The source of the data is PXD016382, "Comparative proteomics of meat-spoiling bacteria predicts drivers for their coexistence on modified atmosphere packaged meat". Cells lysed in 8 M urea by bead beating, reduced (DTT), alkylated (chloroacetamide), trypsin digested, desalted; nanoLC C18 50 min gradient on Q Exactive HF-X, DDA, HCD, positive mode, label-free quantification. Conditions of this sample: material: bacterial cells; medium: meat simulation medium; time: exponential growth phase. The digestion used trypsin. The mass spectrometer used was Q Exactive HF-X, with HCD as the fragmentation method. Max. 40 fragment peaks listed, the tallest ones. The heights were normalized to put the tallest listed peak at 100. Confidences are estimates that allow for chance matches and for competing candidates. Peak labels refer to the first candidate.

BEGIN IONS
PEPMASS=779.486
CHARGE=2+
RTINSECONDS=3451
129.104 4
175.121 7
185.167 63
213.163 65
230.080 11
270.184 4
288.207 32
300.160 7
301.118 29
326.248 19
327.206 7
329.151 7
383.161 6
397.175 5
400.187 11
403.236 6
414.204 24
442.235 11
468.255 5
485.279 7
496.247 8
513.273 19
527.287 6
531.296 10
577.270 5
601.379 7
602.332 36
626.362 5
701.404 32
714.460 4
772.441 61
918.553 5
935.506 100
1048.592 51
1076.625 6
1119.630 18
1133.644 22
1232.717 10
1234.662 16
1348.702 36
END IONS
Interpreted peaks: 129.10 (y1-H2O); 185.17 (a2); 213.16 (b2); 270.18 (int IVG); 326.25 (b3); 327.21 (int IVGG); 601.38 (y6); 714.46 (y7); 918.55 (y9); 1076.63 (y11); 1133.64 (y12); 1232.72 (y13)
Interpretation: IVIVGGTGFIGQGLVK (0.90)
Mods: none
Monoisotopic mass: 1556.9290 Da
Explained intensity: 27%
Measured neutral mass: 1556.957 Da